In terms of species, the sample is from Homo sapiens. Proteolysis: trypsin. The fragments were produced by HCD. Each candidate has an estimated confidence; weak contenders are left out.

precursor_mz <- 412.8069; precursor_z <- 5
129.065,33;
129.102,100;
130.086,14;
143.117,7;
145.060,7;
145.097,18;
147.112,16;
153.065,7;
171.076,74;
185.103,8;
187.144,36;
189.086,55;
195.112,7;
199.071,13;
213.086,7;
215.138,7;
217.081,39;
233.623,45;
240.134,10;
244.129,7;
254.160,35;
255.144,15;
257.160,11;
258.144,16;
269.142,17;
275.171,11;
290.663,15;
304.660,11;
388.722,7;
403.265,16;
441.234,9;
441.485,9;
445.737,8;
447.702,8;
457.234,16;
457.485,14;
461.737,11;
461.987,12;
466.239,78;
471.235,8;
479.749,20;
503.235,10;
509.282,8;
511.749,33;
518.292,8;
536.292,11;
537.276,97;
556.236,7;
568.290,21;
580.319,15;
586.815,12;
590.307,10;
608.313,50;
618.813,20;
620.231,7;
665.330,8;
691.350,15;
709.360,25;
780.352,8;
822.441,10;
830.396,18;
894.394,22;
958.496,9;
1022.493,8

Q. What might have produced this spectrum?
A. TDPRPDAATIKNDM[Oxidation]DKQK
Estimated confidence: 0.99
Other candidates: none found

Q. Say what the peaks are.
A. 129.10 y1-H2O, 130.09 y1-NH3, 147.11 y1, 189.09 a2, 199.07 b2-H2O, 217.08 b2, 244.13 int(AAT), 257.16 y2-H2O, 258.14 y2-NH3, 275.17 y2, 403.27 y3, 447.70 y7++, 466.24 int(DPRP), 479.75 y8-CH4SO++, 503.24 y8-NH3++, 511.75 y8++, 518.29 y4, 536.29 y9-CH4SO++, 537.28 int(PRPDA), 568.29 y9++, 586.82 y10-CH4SO++, 608.31 int(PRPDAA), 618.81 y10++, 665.33 y5, 780.35 y6, 830.40 y7-CH4SO, 894.39 y7, 958.50 y8-CH4SO, 1022.49 y8